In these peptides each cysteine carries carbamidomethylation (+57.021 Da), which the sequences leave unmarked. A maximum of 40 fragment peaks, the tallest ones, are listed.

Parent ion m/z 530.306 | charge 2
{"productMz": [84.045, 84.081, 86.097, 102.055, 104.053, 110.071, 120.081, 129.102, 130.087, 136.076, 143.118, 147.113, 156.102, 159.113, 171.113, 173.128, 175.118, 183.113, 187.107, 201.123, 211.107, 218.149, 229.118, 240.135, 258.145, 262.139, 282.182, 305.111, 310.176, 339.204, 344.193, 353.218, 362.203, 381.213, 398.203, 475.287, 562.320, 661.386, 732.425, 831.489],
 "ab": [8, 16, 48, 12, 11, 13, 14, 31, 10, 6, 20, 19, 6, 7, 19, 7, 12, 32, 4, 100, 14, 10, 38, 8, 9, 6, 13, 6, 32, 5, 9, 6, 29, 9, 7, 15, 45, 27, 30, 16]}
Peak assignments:
a2	201.123
immonium L/I	86.097
y6	562.320
b2	229.118
b3-H2O	310.176
y1-H2O	129.102
y8	732.425
y4	362.203
y7	661.386
VA-CO internal	143.118
VA internal	171.113
y1	147.113
immonium K-NH3	84.081
y9	831.489
y5	475.287
b2-H2O	211.107
a1	102.055
y2	218.149
y1-NH3	130.087
y4-H2O	344.193
b4-H2O	381.213
AVS internal	258.145
immonium E-H2O	84.045
AVS-H2O internal	240.135
VS-CO internal	159.113
VS internal	187.107
Putative peptide: EVVAVSIGSAK
Probability: 99%
Monoisotopic mass: 1058.5972 Da
Matched intensity: 80%

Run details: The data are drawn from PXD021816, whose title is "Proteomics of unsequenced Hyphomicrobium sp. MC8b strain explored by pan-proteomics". The biological material was derived from Hyphomicrobium sp. MC8b. Peptides were generated by digestion with trypsin. Acquisition instrument: Q Exactive HF.